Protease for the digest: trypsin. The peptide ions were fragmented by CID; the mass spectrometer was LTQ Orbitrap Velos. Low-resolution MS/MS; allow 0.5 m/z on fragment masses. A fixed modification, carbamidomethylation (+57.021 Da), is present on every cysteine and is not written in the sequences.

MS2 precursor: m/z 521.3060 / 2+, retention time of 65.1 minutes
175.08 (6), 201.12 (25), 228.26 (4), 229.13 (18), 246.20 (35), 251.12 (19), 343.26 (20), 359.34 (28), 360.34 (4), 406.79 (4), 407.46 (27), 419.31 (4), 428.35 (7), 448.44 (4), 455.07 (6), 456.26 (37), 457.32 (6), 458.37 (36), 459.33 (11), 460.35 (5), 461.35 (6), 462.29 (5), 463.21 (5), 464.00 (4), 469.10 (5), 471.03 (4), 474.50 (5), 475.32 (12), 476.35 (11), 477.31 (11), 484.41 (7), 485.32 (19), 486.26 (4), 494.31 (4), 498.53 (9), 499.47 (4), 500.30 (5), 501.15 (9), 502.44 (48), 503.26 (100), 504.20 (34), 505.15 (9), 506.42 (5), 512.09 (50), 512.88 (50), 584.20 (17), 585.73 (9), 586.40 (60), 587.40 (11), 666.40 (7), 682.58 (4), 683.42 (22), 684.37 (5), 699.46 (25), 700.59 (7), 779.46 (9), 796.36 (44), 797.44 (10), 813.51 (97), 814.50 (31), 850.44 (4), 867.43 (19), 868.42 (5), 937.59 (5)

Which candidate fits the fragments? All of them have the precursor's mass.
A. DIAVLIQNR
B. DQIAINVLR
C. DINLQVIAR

Option: C; peptide: DINLQVIAR.

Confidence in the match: very strong, 99%
Assignments:
| m/z | ion |
|---|---|
| 175.08 | y1 |
| 246.20 | y2 |
| 359.34 | y3 |
| 458.37 | y4 |
| 586.40 | y5 |
| 699.46 | y6 |
| 813.51 | y7 |
| 407.46 | y7^2 |
| 229.13 | b2 |
| 343.26 | b3 |
| 456.26 | b4 |
| 584.20 | b5 |
| 683.42 | b6 |
| 796.36 | b7 |
| 867.43 | b8 |
| 228.26 | y2-H2O |
| 666.40 | b6-NH3 |
| 779.46 | b7-NH3 |
| 850.44 | b8-NH3 |
| 201.12 | a2 |
| 428.35 | a4 |
| 512.09 | precursor-H2O^2 |
| 360.34 | y3 M+1 |
| 457.32 | b4 M+1 |
| 459.33 | y4 M+1 |
| 587.40 | y5 M+1 |
| 684.37 | b6 M+1 |
| 700.59 | y6 M+1 |
| 797.44 | b7 M+1 |
| 814.50 | y7 M+1 |
| 868.42 | b8 M+1 |